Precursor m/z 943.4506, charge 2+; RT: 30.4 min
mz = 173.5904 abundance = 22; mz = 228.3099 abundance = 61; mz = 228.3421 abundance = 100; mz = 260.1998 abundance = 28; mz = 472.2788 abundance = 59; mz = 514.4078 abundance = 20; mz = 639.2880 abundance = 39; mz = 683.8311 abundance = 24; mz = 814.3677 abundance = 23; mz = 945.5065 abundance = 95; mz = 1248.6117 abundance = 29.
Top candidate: WSDIHTTNGHQHPDLK (60%); alternatively other (40%)
Observed mass: 1884.887 Da
Matched peaks:
mz = 173.5904 abundance = 22 label = ?; mz = 228.3099 abundance = 61 label = ?; mz = 228.3421 abundance = 100 label = ?; mz = 260.1998 abundance = 28 label = y2+; mz = 472.2788 abundance = 59 label = y4+; mz = 514.4078 abundance = 20 label = ?; mz = 639.2880 abundance = 39 label = b5+; mz = 683.8311 abundance = 24 label = y12-H2O++; mz = 814.3677 abundance = 23 label = ?; mz = 945.5065 abundance = 95 label = ?; mz = 1248.6117 abundance = 29 label = ?.

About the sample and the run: The sample comes from Kingella kingae PYKK081. Experimental condition: strain: KK03; genotype: wild type; material: purified type IV pili; medium: chocolate agar. The protein sample was treated with trypsin for digestion. Instrument | Orbitrap Exploris 480.